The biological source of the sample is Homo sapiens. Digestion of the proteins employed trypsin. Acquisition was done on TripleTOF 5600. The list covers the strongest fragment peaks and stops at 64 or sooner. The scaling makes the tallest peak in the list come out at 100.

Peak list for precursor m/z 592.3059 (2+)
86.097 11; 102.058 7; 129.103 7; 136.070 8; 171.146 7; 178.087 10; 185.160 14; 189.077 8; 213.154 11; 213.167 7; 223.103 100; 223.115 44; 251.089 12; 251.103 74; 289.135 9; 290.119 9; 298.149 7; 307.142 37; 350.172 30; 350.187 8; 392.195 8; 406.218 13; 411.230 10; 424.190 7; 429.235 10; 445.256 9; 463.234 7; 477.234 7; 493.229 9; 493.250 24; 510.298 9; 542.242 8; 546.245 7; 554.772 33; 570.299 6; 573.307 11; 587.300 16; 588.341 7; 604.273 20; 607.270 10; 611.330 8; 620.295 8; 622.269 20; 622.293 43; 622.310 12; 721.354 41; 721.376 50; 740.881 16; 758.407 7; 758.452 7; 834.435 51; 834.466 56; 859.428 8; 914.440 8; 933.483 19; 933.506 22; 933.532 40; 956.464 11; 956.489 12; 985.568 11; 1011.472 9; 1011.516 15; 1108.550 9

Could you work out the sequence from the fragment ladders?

Precursor m/z 592.3059 at 2+ works out to 1182.597 Da neutral mass.

Beginning at water plus a proton (19.018), read the y ions from the C-terminus:
y2 307.142: +288.124 = perhaps C(+57.02) + K (order unknown)
y3 406.218: +99.076 = V
y4 493.250: +87.032 = S
y5 622.293: +129.043 = E
y6 721.354: +99.061 = V
y7 834.435: +113.081 = L/I
y8 933.506: +99.071 = V
Subtract the last y ion from the whole peptide (MH+): 250.10 = perhaps S + Y (order unknown)

The b-ion series, read from the N-terminus, with a start of 1.007 (one proton):
b2 251.103: +250.096 = perhaps S + Y (order unknown)
b3 350.172: +99.069 = V

These singly charged ions give only part of the sequence: [250.096]VLVESV[288.124]. Mass does not tell L from I, so L stands for either.

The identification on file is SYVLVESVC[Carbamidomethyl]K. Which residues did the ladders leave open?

250.096 = SY (calculated 250.095)
288.124 = C[Carbamidomethyl]K (calculated 288.126)
The whole peptide comes to 1182.595 Da, against 1182.597 measured.

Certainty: firm
Identified fragments:
| m/z | ion |
|---|---|
| 86.097 | Imm-L/I |
| 129.103 | y1-H2O |
| 251.103 | b2 |
| 289.135 | y2-H2O |
| 290.119 | y2-NH3 |
| 307.142 | y2 |
| 350.172 | b3 |
| 406.218 | y3 |
| 429.235 | internal LVES |
| 493.250 | y4 |
| 604.273 | y5-H2O |
| 622.293 | y5 |
| 721.354 | y6 |
| 834.435 | y7 |
| 933.506 | y8 |